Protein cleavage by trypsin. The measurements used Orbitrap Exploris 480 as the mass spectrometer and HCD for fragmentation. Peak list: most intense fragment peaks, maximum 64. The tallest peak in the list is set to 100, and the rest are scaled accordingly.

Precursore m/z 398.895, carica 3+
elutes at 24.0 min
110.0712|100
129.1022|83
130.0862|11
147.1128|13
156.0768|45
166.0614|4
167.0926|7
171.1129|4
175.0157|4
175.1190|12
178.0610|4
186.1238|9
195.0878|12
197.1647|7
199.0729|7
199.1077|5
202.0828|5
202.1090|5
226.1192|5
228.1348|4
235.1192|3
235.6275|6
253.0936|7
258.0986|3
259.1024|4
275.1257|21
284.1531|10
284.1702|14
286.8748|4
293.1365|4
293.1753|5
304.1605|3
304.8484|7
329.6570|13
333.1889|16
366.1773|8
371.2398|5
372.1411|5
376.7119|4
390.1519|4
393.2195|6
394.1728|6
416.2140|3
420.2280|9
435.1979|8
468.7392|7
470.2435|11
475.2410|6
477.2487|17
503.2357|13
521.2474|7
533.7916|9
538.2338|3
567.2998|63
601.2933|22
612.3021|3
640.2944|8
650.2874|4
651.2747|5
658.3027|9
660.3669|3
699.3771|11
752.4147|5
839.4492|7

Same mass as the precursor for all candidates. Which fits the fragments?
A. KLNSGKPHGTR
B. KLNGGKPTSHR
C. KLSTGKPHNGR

A, that is, KLNSGKPHGTR. The counts of b and y ions that match are 12 for A, 5 for B and 3 for C.

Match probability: 99%
Peak annotations:
imm. H 110.07
y1 175.12
y4^2+ 235.63
internal-NSG 259.10
y5^2+ 284.15
y3 333.19
y7^2+ 376.71
parent-17^3+ 393.22
y8^2+ 420.23
y9-17^2+ 468.74
y4 470.24
y9^2+ 477.25
y10^2+ 533.79
y5 567.30
y7 752.41
y8 839.45